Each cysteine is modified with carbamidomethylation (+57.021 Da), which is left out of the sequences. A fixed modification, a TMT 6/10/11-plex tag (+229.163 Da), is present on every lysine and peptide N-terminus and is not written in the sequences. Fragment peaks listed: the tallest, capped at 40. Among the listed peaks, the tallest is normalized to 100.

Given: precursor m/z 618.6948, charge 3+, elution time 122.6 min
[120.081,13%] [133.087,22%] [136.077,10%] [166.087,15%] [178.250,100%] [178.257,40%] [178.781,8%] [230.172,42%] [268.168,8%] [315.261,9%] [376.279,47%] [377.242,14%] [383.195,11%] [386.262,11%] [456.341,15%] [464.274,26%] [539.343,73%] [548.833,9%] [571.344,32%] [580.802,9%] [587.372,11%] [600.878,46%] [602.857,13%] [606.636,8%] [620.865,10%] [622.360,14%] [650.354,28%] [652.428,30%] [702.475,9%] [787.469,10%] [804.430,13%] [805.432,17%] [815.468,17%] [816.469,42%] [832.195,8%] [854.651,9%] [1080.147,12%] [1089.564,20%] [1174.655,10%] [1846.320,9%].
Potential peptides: {"FSWPGLDGLIYK": 0.99}
Chemical formula: C85[13C]8H138N16[15N]2O21 | Calculated monoisotopic mass: 1853.0493 Da | Explained intensity: 41% | Backbone bonds with an ion: 8 of 11 | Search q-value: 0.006 | Protein's organism: Desulfitobacterium hafniense
Ion assignments: 120.081 = immonium F, 136.077 = immonium Y, 230.172 = intact tag, 268.168 = internal-PGL, 376.279 = y1, 377.242 = b1, 383.195 = internal-PGLD, 464.274 = b2, 539.343 = y2, 622.360 = a3, 650.354 = b3, 652.428 = y3, 804.430 = b5, 1089.564 = b8

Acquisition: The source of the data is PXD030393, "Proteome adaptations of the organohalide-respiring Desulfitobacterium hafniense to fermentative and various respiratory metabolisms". Sample from Desulfitobacterium hafniense DCB-2. Sample conditions: strain: DCB-2; material: cells; extract: OFF-Gel peptide fraction; fraction: 07. The proteins were cleaved with trypsin. The spectra come from Orbitrap Fusion Lumos, and fragmentation was by HCD.